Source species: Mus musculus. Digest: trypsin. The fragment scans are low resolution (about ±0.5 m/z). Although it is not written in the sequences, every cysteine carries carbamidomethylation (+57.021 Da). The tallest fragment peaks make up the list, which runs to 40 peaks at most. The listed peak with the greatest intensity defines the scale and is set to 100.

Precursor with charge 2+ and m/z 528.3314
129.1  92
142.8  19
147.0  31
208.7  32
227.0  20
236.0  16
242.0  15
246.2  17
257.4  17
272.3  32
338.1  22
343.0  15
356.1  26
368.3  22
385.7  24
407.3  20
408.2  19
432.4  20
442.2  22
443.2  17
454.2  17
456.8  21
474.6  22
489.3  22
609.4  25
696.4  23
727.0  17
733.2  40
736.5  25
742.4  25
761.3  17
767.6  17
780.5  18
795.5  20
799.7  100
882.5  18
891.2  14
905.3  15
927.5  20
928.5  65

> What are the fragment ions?
- y1-H2O, 129.1
- y1, 147.0
- y2, 246.2
- b2, 257.4
- y3, 343.0
- b6-NH3, 609.4
- b7-NH3, 696.4
- y7, 742.4
- y8, 799.7
- y9, 927.5

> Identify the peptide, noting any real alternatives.
KKGNVVSPVK - 0.99